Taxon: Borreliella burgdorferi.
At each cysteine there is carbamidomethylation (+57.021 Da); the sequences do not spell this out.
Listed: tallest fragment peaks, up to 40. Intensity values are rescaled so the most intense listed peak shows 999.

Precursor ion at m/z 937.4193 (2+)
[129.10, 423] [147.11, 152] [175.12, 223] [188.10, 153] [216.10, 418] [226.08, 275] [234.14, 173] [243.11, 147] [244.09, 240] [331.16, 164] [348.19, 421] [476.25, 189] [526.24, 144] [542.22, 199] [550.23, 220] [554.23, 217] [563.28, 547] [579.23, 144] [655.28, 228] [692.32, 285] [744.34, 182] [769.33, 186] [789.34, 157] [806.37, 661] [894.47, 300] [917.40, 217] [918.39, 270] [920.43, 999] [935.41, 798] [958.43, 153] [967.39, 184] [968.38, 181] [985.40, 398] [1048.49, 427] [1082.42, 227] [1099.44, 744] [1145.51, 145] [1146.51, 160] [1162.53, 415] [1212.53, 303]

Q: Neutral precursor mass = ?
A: It is 1872.824 Da, since (m/z − 1.00728) × 2 gives that value.

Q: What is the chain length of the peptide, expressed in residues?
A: Residue count: 16.

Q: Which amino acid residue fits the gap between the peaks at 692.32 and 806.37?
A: Here the gap is 114.05, a match for asparagine (N) with its residue mass of 114.04.

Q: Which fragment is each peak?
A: y1 +K 147.11, y2 +S 234.14, y3 +N 348.19, y4 +Q 476.25, y5 +S 563.28, y6 +E 692.32, y7 +N 806.37, y8 +E 935.41, y9 +L 1048.49, y10 +N 1162.53, y1-H2O 129.10, y3-NH3 331.16, y7-NH3 789.34, y8-H2O 917.40, y8-NH3 918.39, y10-NH3 1145.51, internal-SQ-CO 188.10, internal-SQ 216.10, internal-EN-H2O 226.08, internal-NQ 243.11, internal-EN 244.09, y10-NH3 isotope 1146.51

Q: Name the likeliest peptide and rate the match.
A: {"(+42.01)-PSENNQNLENESQNSK": "probable"}

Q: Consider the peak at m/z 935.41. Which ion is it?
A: m/z 935.41 is y8: the last 8 residues (ENESQNSK), charge 1+.

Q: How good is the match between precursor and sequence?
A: The calculated m/z comes out at 937.4116, for an error of +8.3 ppm.